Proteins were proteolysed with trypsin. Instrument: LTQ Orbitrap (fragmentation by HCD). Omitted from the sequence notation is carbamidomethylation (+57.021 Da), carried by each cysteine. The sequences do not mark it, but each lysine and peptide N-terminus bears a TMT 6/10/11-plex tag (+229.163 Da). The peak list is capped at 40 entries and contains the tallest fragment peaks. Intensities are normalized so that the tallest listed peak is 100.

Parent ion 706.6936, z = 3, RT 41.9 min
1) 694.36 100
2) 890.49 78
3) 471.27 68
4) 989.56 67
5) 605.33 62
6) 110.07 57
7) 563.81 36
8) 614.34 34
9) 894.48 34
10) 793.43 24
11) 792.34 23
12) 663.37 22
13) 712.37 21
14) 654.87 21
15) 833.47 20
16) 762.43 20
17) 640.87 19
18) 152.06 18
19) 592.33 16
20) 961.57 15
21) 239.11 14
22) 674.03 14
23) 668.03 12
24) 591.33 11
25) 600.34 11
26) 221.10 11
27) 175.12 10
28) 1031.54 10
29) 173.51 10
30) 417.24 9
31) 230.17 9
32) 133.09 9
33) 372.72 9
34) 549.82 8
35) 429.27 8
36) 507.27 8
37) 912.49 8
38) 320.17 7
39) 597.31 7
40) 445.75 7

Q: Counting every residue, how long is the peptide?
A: Residue count: 18.

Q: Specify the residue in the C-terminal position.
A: Arginine (R)

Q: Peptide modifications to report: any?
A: Yes. Modification entry: phosphorylation on S14.

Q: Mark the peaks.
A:
y1 +R 175.12
y4 +PQA 471.27
y7 +PGS[+79.9663] 792.34
b2 +AQ 429.27
b4 +FS 663.37
b5 +V 762.43
b6 +A 833.47
b7 +G 890.49
b8 +V 989.56
b9 2+ +H 563.81
b10 2+ +T 614.34
y6-H3PO4 597.31
y7-H3PO4 694.36
y8-H3PO4 793.43
y9-H3PO4 894.48
y10-H3PO4 1031.54
b10-H2O 2+ 605.33
b11-H2O 2+ 654.87
a8 961.57
precursor-H3PO4 3+ 674.03
int HT-H2O 221.10
int HT 239.11
immonium H 110.07
intact tag 230.17

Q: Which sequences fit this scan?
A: {"AQFSVAGVHTVPGS[+79.9663]PQAR": 0.99}

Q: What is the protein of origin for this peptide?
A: Tensin-1 (TNS1, Q9HBL0), residues 1268 to 1285.